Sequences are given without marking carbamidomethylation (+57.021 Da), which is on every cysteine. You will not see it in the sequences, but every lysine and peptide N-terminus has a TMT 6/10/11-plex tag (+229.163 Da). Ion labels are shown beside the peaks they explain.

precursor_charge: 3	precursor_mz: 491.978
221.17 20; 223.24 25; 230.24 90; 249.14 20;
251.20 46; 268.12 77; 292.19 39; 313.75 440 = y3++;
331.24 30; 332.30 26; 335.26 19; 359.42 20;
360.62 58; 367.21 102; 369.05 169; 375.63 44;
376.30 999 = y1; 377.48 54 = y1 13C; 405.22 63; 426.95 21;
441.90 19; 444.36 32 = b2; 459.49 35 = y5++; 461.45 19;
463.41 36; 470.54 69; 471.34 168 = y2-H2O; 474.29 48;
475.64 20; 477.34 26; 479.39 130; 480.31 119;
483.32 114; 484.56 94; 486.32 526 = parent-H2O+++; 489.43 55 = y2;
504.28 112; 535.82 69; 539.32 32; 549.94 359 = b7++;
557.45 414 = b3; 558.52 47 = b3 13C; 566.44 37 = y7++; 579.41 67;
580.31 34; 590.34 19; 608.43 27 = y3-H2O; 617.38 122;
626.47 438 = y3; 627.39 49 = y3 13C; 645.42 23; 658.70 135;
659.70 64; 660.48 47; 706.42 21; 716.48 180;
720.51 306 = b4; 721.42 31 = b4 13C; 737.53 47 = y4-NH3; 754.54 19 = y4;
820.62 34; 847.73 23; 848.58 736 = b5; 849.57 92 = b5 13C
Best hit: ITLYQHLK
Estimated probability: 99%
Next best: none found
Modified residues: only the fixed ones | Formula: C64[13C]8H118N14[15N]2O16 | Theoretical neutral mass: 1472.9121 Da | Explained intensity: 66% | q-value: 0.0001 | Source protein: Nesprin-1 (SYNE1, Q8NF91) | Position in protein: 6729-6736 | Protein's organism: Homo sapiens | Measured neutral mass: 1472.912 Da | Order not shown by the fragments: none

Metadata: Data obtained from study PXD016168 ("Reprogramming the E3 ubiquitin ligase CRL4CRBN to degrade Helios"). The sample was prepared from Homo sapiens. Sample conditions: run type: fraction series; strain: Jurkat; material: cells; health: T-cell acute lymphoblastic leukemia cell line; time: 4 hours; tmt channels: vehicle (DMSO) x3, ALV1 1 µM, ALV2 1 µM; fraction: 14. Cleaved with trypsin. Instrument = Orbitrap Fusion Lumos; fragmentation = CID. Fragment tolerance: 0.5 m/z.